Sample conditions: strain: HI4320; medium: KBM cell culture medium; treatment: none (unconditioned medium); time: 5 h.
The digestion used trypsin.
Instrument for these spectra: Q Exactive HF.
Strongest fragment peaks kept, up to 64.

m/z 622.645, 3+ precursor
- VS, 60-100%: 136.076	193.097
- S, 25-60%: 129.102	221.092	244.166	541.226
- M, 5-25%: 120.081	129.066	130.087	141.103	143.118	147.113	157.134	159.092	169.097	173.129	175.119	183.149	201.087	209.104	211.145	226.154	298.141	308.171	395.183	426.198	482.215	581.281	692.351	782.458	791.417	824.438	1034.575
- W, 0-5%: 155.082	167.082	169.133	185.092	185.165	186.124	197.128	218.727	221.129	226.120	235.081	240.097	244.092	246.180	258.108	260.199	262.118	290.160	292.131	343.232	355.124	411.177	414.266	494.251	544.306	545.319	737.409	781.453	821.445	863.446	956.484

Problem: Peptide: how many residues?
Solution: It contains 17 residues.

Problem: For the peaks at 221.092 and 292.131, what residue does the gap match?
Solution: The separation is 71.039, consistent with alanine (A) at residue mass 71.037.

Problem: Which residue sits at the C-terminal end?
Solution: The residue is lysine (K).

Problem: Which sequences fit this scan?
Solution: GYAPAEQDPISWHAVPK
Confidence in the match: 0.99

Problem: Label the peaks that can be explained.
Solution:
- 193.10: a2
- 136.08: immonium Y
- 244.17: y2
- 221.09: b2
- 129.10: y1-H2O
- 541.23: int PAEQD
- 169.10: int AP
- 141.10: int AP-CO
- 147.11: y1
- 159.09: immonium W
- 130.09: y1-NH3
- 298.14: int PAE
- 482.22: int SWHA
- 183.15: int PI-CO
- 226.15: y2-H2O
- 692.35: int PISWHA
- 824.44: y7
- 308.17: int HAV
- 1034.58: y9
- 209.10: int HA
- 395.18: int WHA
- 426.20: int PAEQ
- 201.09: int AE
- 211.15: int PI
- 411.18: int SWH
- 258.11: int EQ
- 240.10: int EQ-H2O
- 244.09: int QD
- 494.25: int WHAV
- 197.13: int VP
- 169.13: int VP-CO
- 343.23: y3
- 737.41: y6
- 414.27: y4
- 292.13: b3